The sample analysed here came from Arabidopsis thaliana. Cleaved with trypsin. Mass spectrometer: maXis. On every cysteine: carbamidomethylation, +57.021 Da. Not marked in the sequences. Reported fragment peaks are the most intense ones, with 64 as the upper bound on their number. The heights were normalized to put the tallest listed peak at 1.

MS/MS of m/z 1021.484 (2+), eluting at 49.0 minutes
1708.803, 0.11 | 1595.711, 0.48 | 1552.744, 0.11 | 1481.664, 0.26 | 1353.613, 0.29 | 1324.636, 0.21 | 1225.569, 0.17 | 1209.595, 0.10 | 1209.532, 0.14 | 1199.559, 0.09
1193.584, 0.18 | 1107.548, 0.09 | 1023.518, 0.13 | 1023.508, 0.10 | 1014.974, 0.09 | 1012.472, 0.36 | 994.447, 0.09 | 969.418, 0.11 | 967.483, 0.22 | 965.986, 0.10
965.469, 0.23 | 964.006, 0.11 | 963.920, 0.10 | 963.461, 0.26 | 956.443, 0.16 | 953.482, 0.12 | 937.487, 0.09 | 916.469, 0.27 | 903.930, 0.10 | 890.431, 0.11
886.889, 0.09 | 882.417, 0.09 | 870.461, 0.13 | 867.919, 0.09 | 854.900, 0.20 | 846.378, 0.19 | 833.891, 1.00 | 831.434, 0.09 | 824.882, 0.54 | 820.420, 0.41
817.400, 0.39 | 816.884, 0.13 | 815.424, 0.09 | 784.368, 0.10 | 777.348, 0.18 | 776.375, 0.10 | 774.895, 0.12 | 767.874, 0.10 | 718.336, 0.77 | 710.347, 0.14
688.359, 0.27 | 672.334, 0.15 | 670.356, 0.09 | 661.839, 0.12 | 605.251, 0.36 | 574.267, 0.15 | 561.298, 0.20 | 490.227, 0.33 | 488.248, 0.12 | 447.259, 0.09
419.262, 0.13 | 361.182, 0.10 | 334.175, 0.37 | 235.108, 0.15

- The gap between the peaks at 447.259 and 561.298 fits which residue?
  The spacing comes out at 114.039. That corresponds to asparagine (N), residue mass 114.043.

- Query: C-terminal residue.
  Arginine, R.

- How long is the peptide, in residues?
  A total of 17 residues.

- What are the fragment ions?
  718.336 is y6; 1595.711 is y13; 817.400 is y7; 334.175 is b3; 1012.472 is p-H2O++; 605.251 is y5; 490.227 is y4; 1353.613 is y11; 916.469 is y8; 1481.664 is y12; 1324.636 is b11; 561.298 is b5; 854.900 is y14++; 846.378 is y14-NH3++; 1193.584 is y10; 1225.569 is b10; 235.108 is b2; 672.334 is b6-NH3; 419.262 is a4; 1708.803 is y14; 1552.744 is b13; 361.182 is y3; 447.259 is b4

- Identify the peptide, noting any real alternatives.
  YAVLNQCNYVVLDEADR
Reliability: near certain, 99%
Other possibilities: none

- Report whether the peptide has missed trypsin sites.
  It has none.

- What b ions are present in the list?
  b2, b3, b4, b5, b10, b11 and b13.

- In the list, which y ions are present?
  y3, y4, y5, y6, y7, y8, y10, y11, y12, y13 and y14.

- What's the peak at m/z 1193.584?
  The ion observed at m/z 1193.584 is y10. It represents the last 10 residues (NYVVLDEADR), charge 1+.